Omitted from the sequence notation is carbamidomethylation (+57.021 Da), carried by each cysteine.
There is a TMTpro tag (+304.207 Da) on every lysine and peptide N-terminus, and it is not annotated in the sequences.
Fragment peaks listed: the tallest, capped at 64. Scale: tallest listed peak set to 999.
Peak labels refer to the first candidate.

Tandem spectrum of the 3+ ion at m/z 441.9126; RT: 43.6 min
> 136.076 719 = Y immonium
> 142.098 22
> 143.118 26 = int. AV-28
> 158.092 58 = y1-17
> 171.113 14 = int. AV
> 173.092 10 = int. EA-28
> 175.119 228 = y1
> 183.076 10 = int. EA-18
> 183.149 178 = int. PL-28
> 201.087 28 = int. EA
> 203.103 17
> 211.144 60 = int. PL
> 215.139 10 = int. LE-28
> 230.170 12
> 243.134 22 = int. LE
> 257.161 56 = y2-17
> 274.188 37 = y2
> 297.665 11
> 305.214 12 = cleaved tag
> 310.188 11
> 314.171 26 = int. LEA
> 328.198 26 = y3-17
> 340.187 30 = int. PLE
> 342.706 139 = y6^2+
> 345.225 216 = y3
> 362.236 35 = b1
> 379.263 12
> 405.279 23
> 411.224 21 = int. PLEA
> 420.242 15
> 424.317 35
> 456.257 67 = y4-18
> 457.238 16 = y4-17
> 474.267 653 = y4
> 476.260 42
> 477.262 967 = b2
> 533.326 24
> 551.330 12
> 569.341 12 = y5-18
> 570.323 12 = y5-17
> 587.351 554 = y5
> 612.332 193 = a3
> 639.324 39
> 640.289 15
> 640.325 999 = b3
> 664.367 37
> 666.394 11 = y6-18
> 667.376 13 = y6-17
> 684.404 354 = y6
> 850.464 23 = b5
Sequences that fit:
- GDYPLEAVR: 99%
Formula: C53[13C]7H95N13[15N]2O18
Theoretical neutral mass: 1322.7155 Da
Matched intensity: 95%
Cleavages seen: 8 of 8
Source protein: Pyruvate kinase PKM (Pkm, P52480)

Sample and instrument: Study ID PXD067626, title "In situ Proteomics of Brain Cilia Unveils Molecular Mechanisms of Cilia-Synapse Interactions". Species sampled: Mus musculus. Sample details: extract: streptavidin-enriched biotinylated proteins; fraction: fraction 3. Proteins were subjected to digestion with trypsin. MS2 fragmentation method: HCD.